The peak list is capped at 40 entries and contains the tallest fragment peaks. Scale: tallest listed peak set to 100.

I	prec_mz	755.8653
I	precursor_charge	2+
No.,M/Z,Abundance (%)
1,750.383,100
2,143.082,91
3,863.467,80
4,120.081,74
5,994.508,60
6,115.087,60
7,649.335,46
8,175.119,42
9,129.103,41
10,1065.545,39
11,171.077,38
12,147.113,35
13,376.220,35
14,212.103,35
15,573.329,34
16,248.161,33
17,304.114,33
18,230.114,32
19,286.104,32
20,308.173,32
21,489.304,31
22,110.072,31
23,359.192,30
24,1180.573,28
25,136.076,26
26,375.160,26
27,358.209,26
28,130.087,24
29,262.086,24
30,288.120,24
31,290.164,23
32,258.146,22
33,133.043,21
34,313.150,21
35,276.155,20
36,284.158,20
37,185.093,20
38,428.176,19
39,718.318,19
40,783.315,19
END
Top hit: AASTDAMLTC[+57.0215]LQTK
Estimated confidence: near certain
Modified residues: carbamidomethylation on C10 | Calculated mass: 1509.7167 Da | Mass error: -0.4 ppm | Share of listed intensity explained: 69% | Backbone bonds with an ion: 12 of 13 | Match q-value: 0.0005
Matched peaks: a2 115.087; y1-18 129.103; y1-17 130.087; Imm-C(cam) 133.043; b2 143.082; y1 147.113; b3-18 212.103; b3 230.114; y2 248.161; int. TC[+57.0215] 262.086; int. STD-18 286.104; int. TDA 288.120; int. STD 304.114; b4-18 313.150; y3-18 358.209; y3-17 359.192; y3 376.220; b5-18 428.176; y4 489.304; y5 649.335; y6 750.383; y7 863.467; y8 994.508; y9 1065.545; y10 1180.573

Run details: Organisms in this study: Spodoptera frugiperda and Trichoplusia ni. Recorded for this sample: strain: Sf21; material: cells; extract: tryptic peptides, high pH reversed-phase prefractionated; method: MaxQuant Andromeda peak list, HCD FTMS. Proteolysis: trypsin. Multiply charged fragments may be listed at their singly charged m/z, since the data were charge-deconvoluted.